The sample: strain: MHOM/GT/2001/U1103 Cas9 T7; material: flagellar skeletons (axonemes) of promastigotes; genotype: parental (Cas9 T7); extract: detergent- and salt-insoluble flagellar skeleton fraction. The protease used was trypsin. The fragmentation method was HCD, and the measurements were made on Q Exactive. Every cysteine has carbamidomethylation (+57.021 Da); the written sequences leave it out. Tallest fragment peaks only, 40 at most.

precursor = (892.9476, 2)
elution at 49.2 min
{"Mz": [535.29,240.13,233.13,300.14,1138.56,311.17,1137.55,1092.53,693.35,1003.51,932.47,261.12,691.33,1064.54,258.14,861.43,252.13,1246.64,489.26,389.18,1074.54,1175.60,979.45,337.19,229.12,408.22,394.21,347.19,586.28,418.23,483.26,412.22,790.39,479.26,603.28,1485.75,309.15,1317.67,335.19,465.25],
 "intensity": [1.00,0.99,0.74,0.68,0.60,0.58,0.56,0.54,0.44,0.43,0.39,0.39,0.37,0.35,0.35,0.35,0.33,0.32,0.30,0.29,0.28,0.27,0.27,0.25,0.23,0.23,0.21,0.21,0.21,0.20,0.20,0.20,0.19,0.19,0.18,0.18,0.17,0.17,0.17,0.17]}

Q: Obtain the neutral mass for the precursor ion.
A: That works out to 1783.881 Da: (m/z − 1.00728) × 2.

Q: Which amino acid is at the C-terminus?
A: Lysine (K).

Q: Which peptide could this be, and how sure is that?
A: MPAPAAATAAAAVSDAAAEK
P(correct): 99%

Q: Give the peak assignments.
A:
y(3) +AEK 347.19
y(4) +A 418.23
y(5) +A 489.26
y(7) +SD 691.33
y(8) +V 790.39
y(9) +A 861.43
y(10) +A 932.47
y(11) +A 1003.51
y(12) +A 1074.54
y(13) +T 1175.60
y(15) +AA 1317.67
y(17) +PA 1485.75
b(3) +MPA 300.14
y(2)-H2O 258.14
y(6)-H2O 586.28
internal APA 240.13
internal APAA 311.17
internal PAPA 337.19
internal PAPAA 408.22
internal PAAAT 412.22
internal PAPAAA 479.26
internal PAAATA 483.26

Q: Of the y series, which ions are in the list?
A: y3, y4, y5, y7, y8, y9, y10, y11, y12, y13, y15 and y17.

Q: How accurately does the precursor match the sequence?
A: Error in ppm: +1.8 (calculated m/z 892.9460).